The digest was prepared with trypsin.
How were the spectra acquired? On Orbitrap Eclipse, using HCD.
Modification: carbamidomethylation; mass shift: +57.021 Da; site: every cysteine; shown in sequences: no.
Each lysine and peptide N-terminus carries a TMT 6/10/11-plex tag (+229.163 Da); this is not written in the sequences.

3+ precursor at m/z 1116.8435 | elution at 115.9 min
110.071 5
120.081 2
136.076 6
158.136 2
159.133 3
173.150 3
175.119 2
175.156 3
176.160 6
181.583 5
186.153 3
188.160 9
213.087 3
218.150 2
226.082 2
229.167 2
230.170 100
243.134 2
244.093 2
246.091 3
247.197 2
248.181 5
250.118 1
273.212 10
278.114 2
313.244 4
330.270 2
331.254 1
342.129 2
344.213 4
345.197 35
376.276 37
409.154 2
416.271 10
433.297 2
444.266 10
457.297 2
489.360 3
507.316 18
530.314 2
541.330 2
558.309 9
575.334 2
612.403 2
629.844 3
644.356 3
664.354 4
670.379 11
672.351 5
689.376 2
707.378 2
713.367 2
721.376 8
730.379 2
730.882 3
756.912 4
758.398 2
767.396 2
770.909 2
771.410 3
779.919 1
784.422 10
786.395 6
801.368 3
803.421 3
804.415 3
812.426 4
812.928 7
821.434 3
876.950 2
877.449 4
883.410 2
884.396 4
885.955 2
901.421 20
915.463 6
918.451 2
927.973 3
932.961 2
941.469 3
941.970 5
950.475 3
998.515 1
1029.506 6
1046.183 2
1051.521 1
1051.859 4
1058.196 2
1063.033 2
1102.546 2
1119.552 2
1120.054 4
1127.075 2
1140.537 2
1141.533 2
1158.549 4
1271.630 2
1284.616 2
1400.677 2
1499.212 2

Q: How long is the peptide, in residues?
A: Residue count: 21.

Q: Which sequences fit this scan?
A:
1. DVNNNDKS[+79.9663]NVT[+79.9663]EELENMNYMK | 99%

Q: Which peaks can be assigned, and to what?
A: Imm-Y (136.08), int EN-H2O (226.08), whole tag (230.17), int EL (243.13), int EN (244.09), int NM (246.09), int NY-CO (250.12), int NY (278.11), b1 (345.20), y1 (376.28), int MNY (409.15), a2 (416.27), b2 (444.27), y2 (507.32), a3 (530.31), b3 (558.31), b7²⁺ (629.84), a4 (644.36), b8-H3PO4²⁺ (664.35), y3 (670.38), b4 (672.35), b9-H3PO4²⁺ (721.38), a5 (758.40), y4-NH3 (767.40), b10-H3PO4²⁺ (770.91), b10-H3PO4²⁺ 13C (771.41), y4 (784.42), b5 (786.40), b6-H2O (883.41), b6-NH3 (884.40), b6 (901.42), y5 (915.46), y6 (1029.51), y7-H2O (1140.54), y7-H2O 13C (1141.53), y7 (1158.55), y8 (1271.63), y9 (1400.68)

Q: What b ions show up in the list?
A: b1, b2, b3, b4, b5, b6 and b7.

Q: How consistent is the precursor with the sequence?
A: Referenced to the computed m/z of 1116.8426, the error is +0.8 ppm.

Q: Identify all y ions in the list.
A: y1, y2, y3, y4, y5, y6, y7, y8 and y9.

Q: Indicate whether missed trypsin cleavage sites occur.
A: 1 in total, after K7.